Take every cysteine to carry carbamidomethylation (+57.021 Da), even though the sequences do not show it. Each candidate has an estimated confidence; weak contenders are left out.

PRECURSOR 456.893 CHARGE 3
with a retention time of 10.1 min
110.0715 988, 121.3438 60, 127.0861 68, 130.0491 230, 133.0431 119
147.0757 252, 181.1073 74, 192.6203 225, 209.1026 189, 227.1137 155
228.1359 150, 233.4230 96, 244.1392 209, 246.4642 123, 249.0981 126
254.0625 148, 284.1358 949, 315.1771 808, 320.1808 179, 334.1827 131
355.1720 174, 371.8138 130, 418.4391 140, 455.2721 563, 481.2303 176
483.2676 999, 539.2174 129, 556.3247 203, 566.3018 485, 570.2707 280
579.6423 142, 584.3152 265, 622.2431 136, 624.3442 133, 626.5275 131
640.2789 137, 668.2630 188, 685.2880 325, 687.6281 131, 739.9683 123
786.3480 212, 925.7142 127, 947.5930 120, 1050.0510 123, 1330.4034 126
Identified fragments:
483.2676  b5
110.0715  imm H
284.1358  y2
315.1771  b3
455.2721  a5
566.3018  b6-H2O
584.3152  b6
147.0757  y1
130.0491  y1-NH3
244.1392  b2
209.1026  internal AH
355.1720  y3
227.1137  b2-NH3
334.1827  b7-H2O^2+
181.1073  internal AH-CO
Candidate: SRAPATTNNTAHQ
Confidence in the match: almost certain
Modified residues: none | Monoisotopic mass: 1367.6542 Da | Share of listed intensity explained: 59% | Precursor neutral mass: 1367.657 Da | Order not fixed by the main ion series: S1-R2, P4-A5, T7-T10

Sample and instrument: Conditions of this sample: run type: standard. Fragmentation was done with HCD. Sample: chemically synthesised peptides.